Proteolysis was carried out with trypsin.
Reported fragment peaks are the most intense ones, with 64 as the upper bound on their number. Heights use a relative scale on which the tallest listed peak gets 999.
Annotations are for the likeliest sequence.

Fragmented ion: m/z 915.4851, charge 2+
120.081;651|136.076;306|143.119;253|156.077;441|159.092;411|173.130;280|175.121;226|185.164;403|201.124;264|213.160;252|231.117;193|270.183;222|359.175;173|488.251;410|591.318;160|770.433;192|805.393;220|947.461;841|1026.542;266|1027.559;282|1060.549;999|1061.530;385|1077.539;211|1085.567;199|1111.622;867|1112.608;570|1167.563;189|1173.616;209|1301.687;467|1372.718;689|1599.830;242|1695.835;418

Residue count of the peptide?
Residues: 17.

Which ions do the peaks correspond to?
y1 +R: 175.121
y6: 805.393
y8 +AA: 947.461
y9 +I: 1060.549
y10 +I: 1173.616
y11 +Q: 1301.687
y12 +A: 1372.718
y15 +GGI: 1599.830
b2 +MV: 231.117
b8: 770.433

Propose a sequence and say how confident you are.
* MVGGIAQIIAAQEEMLR [99%]